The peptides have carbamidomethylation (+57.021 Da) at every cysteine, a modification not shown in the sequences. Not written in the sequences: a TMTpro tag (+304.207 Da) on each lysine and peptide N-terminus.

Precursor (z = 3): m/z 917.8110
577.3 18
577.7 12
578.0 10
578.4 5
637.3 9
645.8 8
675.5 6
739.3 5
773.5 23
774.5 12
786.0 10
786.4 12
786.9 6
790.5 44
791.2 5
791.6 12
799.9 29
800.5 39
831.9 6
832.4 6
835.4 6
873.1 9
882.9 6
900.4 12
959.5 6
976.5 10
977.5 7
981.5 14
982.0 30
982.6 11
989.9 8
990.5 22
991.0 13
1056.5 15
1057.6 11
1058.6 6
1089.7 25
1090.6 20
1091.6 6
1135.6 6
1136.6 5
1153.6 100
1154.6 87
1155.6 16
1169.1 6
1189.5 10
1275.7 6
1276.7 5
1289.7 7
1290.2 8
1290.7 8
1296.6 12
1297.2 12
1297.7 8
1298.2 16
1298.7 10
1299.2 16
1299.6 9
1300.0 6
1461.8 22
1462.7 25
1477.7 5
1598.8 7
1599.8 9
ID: ASLVDWIWGEHPPADATNALQR
How sure: 0.99
Molecular formula: C118[13C]7H188N32[15N]2O36
Error: +0.4 ppm
Bonds covered: 11 of 21
Source protein: Signal transduction response regulator / Disease resistance domain-containing protein (KY5_3759, A0A291QBB7)
Neutral mass: 2750.411 Da
Stretches of unproven order: A1-V4, G9-E10, A14-D15, A16-A19, L20-R22
Matched peaks: 773.5 is y7, 959.5 is y9 +AD, 1056.5 is y10 +P, 1153.6 is y11 +P, 577.3 is y11++, 1290.7 is y12 +H, 645.8 is y12++, 832.4 is y15++ +WGE, 675.5 is b4, 790.5 is b5 +D, 976.5 is b6 +W, 1089.7 is b7 +I, 1275.7 is b8 +W, 1461.8 is b10 +GE, 1598.8 is b11 +H, 799.9 is b11++, 989.9 is b15++, 1169.1 is b19++, 1135.6 is y11-H2O, 791.2 is b11-H2O++, 774.5 is y7 isotope, 977.5 is b6 isotope, 1057.6 is y10 isotope, 1090.6 is b7 isotope, 1154.6 is y11 isotope, 1276.7 is b8 isotope

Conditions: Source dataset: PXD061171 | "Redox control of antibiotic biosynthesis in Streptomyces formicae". Origin (species): Streptomyces formicae. Sample conditions: material: whole-cell biomass; medium: SFM agar; time: 5 days growth. Digestion was done with trypsin. Precursors were fragmented using CID; instrument: Orbitrap Eclipse. Fragment tolerance: 0.5 m/z.